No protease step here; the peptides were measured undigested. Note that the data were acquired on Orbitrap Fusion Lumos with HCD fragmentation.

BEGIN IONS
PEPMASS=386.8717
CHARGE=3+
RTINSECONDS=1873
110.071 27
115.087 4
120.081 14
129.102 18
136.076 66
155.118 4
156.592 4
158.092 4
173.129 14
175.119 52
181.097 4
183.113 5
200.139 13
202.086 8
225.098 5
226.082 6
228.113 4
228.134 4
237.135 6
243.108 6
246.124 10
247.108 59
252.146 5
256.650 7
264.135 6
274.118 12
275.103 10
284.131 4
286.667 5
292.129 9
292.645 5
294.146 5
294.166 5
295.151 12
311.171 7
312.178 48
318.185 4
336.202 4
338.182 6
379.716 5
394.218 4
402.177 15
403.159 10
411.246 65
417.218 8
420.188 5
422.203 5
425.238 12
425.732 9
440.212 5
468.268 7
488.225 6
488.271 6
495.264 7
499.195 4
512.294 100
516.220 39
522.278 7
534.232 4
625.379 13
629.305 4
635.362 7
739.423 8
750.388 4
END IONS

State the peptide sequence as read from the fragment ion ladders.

A precursor at m/z 386.8717 with charge 3+ means a neutral mass of 1157.593 Da.

Stepping through the y ions from the C-terminus, beginning from water plus a proton (19.018):
y1 175.119: +156.101 = R
y2 312.178: +137.059 = H
y3 411.246: +99.068 = V
y4 512.294: +101.048 = T
y5 625.379: +113.085 = L/I
y6 739.423: +114.044 = N
Whole peptide (MH+) minus the last y ion: 419.18 = residues not identified by this step

For the b series, read from the N-terminus and start from a proton (1.007):
b2 292.129: +291.122 = possibly Q + Y (order not shown)
b3 420.188: +128.059 = Q
b4 534.232: +114.044 = N

Partial sequence: [291.122 Da]QNLTVHR. I and L are not distinguished.

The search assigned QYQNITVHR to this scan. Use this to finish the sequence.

291.122: QY, 291.122 by calculation
Calculated mass 1157.594 Da; observed 1157.593 Da.

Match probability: 99%
Annotation: 110.071: imm. H; 136.076: imm. Y; 156.592: y2++; 158.092: y1-NH3; 175.119: y1; 200.139: internal NI-CO; 228.134: internal NI; 237.135: internal VH; 243.108: internal QN; 256.650: y4++; 264.135: a2; 274.118: b2-H2O; 275.103: b2-NH3; 292.129: b2; 294.166: y2-H2O; 295.151: y2-NH3; 312.178: y2; 338.182: internal TVH; 394.218: y3-NH3; 402.177: b3-H2O; 403.159: b3-NH3; 411.246: y3; 420.188: b3; 425.238: y7-H2O++; 425.732: y7-NH3++; 495.264: y4-NH3; 512.294: y4; 516.220: b4-H2O; 534.232: b4; 625.379: y5; 629.305: b5-H2O; 739.423: y6